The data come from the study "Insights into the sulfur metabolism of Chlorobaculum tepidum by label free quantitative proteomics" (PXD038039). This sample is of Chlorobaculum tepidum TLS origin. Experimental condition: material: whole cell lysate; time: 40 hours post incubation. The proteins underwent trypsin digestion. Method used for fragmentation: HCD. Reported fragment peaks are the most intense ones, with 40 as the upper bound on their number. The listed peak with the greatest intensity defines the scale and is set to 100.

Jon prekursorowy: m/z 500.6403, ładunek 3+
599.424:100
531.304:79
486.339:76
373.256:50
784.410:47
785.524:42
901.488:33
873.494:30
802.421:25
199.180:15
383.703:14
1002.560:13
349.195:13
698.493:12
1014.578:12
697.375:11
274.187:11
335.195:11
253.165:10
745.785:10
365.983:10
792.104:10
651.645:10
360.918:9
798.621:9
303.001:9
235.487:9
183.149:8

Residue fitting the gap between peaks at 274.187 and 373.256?
Gap of 99.069 observed, consistent with residue mass 99.068 for valine (V).

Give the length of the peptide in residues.
A total of 13 residues.

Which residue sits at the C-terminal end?
Arginine (R).

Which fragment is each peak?
| m/z | ion |
|---|---|
| 253.165 | b2-NH3 |
| 274.187 | y2 |
| 349.195 | b6-H2O++ |
| 373.256 | y3 |
| 486.339 | y4 |
| 531.304 | b4 |
| 599.424 | y5 |
| 697.375 | b6-H2O |
| 698.493 | y6 |
| 784.410 | b7-H2O |
| 785.524 | y7 |
| 802.421 | b7 |
| 873.494 | a8 |
| 901.488 | b8 |
| 1014.578 | b9 |

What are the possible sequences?
  LRFNPSSVLLVVR (0.99)

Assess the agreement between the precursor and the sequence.
Referenced to the computed m/z of 500.6401, the error is +0.5 ppm.

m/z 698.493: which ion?
m/z 698.493 = y6; the last 6 residues (VLLVVR), charge 1+.